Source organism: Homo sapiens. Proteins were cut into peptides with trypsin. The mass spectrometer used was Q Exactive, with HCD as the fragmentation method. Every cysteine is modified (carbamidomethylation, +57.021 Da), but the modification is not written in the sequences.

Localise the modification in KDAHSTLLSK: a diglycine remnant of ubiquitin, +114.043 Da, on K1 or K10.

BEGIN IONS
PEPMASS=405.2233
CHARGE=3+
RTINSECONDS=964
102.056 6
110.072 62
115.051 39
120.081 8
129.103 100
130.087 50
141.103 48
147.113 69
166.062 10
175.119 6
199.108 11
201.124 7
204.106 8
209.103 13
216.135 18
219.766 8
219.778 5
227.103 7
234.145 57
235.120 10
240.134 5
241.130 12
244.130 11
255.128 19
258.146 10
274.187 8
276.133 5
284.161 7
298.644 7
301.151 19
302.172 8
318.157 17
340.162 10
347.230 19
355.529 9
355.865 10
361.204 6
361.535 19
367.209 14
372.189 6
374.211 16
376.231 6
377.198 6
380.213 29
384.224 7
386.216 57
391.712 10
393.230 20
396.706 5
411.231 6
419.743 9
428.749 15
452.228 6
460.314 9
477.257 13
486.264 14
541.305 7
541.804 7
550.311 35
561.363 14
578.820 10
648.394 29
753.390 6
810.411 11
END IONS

Fits K1, not K10: y1 at 147.113, y2 at 234.145 and y6 at 648.394. K[+114.0429]DAHSTLLSK, with K1 as the site.

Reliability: very strong, 99%
Annotated peaks: 129.103 [y1-H2O], 147.113 [y1], 110.072 [imm. H], 234.145 [y2], 130.087 [y1-NH3], 648.394 [y6], 393.230 [y7^2], 347.230 [y3], 216.135 [y2-H2O], 428.749 [y8^2], 561.363 [y5], 486.264 [y9^2], 477.257 [y9-H2O^2], 340.162 [b2-H2O], 460.314 [y4], 419.743 [y8-H2O^2], 302.172 [int(STL)], 284.161 [int(STL-H2O)], 384.224 [y7-H2O^2]